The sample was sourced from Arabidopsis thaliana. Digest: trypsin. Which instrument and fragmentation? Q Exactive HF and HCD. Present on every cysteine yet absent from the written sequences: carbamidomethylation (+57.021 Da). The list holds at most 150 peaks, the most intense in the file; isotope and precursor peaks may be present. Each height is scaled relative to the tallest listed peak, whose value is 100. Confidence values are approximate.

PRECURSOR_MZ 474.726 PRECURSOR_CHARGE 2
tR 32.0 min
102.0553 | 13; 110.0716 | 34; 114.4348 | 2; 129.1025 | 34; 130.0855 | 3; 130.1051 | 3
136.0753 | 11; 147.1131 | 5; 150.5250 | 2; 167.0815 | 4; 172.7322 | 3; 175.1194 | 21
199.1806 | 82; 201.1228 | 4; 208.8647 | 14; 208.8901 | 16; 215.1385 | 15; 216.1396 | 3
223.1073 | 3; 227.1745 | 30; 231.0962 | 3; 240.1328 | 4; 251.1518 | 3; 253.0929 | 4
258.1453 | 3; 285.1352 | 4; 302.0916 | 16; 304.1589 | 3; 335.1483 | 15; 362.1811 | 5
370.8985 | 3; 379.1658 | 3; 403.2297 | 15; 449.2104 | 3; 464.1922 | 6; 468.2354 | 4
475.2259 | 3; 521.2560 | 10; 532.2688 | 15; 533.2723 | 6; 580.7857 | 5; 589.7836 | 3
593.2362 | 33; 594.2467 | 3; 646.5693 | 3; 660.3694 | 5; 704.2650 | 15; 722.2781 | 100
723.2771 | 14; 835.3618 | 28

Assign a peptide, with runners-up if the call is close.
LLEEECR
ID confidence: 99%
Runners-up: none in contention

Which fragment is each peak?
102.0553 (imm E), 175.1194 (y_1), 199.1806 (a_2), 227.1745 (b_2), 335.1483 (y_2), 464.1922 (y_3), 593.2362 (y_4), 704.2650 (y_5-H2O), 722.2781 (y_5), 723.2771 (y_5 13C), 835.3618 (y_6)

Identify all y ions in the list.
y1, y2, y3, y4, y5 and y6.

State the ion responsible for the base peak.
m/z 722.2781 is y_5: the last 5 residues (EEECR), charge 1+.